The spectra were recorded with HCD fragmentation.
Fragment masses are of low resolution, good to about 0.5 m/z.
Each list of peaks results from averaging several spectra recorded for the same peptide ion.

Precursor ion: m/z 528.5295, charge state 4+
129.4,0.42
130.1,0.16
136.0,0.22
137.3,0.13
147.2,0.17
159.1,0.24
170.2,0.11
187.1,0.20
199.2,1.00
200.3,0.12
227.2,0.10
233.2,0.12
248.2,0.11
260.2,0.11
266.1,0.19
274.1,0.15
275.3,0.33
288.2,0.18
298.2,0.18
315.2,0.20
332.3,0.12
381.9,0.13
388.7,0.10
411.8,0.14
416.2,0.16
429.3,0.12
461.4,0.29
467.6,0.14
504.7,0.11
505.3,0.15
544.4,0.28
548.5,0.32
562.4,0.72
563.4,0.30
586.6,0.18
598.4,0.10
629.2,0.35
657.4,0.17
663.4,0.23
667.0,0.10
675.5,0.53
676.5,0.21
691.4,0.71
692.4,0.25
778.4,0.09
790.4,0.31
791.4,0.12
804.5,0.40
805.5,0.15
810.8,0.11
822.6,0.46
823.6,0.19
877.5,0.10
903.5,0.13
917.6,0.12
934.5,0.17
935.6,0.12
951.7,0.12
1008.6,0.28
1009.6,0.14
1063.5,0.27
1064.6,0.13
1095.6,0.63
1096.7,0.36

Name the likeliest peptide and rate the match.
LIGAHYDFVSGEFLTWKK (high)

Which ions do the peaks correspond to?
199.2,a2
562.4,y4
1095.6,y9
675.5,y5
822.6,y6
1096.7,y9 13C
629.2,y16^3
275.3,y2
548.5,y9^2
563.4,y4 13C
461.4,y3
1008.6,y8
544.4,y4-H2O
159.1,Imm-W
136.0,Imm-Y
676.5,y5 13C
823.6,y6 13C
147.2,y1
1009.6,y8 13C
411.8,y6^2
917.6,b8
951.7,y7
810.8,y13^2
227.2,b2